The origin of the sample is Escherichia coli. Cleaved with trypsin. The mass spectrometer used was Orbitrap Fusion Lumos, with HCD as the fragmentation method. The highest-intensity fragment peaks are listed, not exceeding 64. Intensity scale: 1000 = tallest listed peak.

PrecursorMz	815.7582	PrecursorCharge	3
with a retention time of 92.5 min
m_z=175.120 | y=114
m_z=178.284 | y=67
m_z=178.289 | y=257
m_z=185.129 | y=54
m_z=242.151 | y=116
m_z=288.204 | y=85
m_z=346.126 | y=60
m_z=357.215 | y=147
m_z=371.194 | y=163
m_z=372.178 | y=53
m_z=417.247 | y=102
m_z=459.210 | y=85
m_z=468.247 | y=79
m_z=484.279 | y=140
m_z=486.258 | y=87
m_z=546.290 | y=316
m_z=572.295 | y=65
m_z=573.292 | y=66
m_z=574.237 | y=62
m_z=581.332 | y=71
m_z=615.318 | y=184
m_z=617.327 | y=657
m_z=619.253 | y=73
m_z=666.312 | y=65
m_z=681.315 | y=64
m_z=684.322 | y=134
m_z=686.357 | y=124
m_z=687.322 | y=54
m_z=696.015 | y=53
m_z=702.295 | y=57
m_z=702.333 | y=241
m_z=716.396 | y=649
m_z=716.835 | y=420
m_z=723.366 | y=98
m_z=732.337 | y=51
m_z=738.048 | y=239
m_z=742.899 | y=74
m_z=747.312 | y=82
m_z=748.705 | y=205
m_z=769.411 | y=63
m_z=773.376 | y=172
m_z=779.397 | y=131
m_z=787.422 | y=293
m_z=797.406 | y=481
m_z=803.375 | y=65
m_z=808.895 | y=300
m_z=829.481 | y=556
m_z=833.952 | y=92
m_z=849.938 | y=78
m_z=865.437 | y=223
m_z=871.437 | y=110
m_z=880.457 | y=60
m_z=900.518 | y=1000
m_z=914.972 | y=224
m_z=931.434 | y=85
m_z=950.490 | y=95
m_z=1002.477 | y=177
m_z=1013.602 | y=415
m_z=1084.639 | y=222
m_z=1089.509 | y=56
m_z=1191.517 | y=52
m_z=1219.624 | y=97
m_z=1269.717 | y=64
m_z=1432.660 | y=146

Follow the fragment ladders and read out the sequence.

The neutral mass of the precursor (m/z 815.7582, 3+) is 2444.253 Da.

In the y series, reading runs from the C-terminus and begins at water plus a proton (19.018):
y1 175.120: +156.102 = R
y2 288.204: +113.084 = L/I
y3 417.247: +129.043 = E
y4 546.290: +129.043 = E
y5 617.327: +71.037 = A
y6 716.396: +99.069 = V
y7 829.481: +113.085 = L/I
y8 900.518: +71.037 = A
y9 1013.602: +113.084 = L/I
y10 1084.639: +71.037 = A
y12 1269.717: +185.078 = possibly A + N, or G + Q (order not shown)
Taking the last y ion from MH+ leaves 1175.54 = an open gap

Here is the b series, read from the N-terminus and starting from a proton (1.007):
b2 242.151: +241.144 = possibly L/I + Q (order not shown)
b3 371.194: +129.043 = E
b4 484.279: +113.085 = L/I
b5 615.318: +131.039 = M
b6 686.357: +71.039 = A
b8 871.437: +185.080 = possibly A + N, or G + Q (order not shown)
b9 1002.477: +131.040 = M
b10 1089.509: +87.032 = S
b 1432.660: +343.151 = an open gap

Given the precursor mass, the b ion at 1089.509 and the y ion at 1269.717 break bonds that are 87.04 apart: S

These singly charged ions give only part of the sequence: (241.144 Da)ELMA(185.080 Da)MSS(185.078 Da)ALALVAEELR. L = Leu or Ile.

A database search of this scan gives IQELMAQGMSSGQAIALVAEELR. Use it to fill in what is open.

241.144: IQ, 241.143 by calculation
185.080: QG, 185.080 by calculation
185.078: GQ, 185.080 by calculation
Total: 2444.240 Da calculated, 2444.253 Da from the precursor.

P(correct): 99%
Identified fragments: 175.120 -> y1 | 185.129 -> internal AI | 242.151 -> b2 | 288.204 -> y2 | 371.194 -> b3 | 372.178 -> internal EEL | 417.247 -> y3 | 484.279 -> b4 | 546.290 -> y4 | 615.318 -> b5 | 617.327 -> y5 | 686.357 -> b6 | 716.396 -> y6 | 779.397 -> y15-NH3++ | 829.481 -> y7 | 871.437 -> b8 | 880.457 -> y17++ | 900.518 -> y8 | 1002.477 -> b9 | 1013.602 -> y9 | 1084.639 -> y10 | 1089.509 -> b10 | 1269.717 -> y12 | 1432.660 -> b14